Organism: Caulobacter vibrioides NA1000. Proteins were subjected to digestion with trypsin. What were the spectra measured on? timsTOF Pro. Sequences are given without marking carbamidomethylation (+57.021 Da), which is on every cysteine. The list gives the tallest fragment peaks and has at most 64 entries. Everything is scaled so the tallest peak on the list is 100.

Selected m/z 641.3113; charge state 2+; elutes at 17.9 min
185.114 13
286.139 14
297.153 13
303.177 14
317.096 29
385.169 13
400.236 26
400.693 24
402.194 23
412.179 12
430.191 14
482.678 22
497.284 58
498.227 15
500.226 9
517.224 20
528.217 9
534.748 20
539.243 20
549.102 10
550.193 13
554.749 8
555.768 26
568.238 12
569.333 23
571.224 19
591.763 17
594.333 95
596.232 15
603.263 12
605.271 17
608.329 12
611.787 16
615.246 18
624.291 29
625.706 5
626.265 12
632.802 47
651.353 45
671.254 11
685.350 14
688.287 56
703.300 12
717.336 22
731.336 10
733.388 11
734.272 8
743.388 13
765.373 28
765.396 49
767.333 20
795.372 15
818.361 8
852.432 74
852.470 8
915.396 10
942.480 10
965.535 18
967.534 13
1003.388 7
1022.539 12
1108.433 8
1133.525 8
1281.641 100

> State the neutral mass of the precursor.
Mass (neutral) 1280.608 Da, computed as (m/z − 1.00728) × 2.

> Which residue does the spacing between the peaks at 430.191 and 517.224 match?
The gap equals 87.033 and corresponds to serine (S), which has a residue mass of 87.032.

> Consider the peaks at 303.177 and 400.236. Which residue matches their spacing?
Spacing 97.059 -> proline (P), residue mass 97.053.

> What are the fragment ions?
int. DGL 286.139
y3 303.177
y4 400.236
b5-H2O 412.179
b5 430.191
y5 497.284
b6 517.224
y6 594.333
parent-NH3(2+) 632.802
y7 651.353
b8-NH3 671.254
b8 688.287
y8 765.396
b9-H2O 767.333
y9 852.432
y11 1022.539

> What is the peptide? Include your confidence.
SGDGLSNGPPPGAR, probability 99%

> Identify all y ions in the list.
y3, y4, y5, y6, y7, y8, y9 and y11.

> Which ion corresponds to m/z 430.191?
m/z 430.191 is due to b5, that is, the first 5 residues (SGDGL), charge 1+.

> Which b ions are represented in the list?
b5, b6 and b8.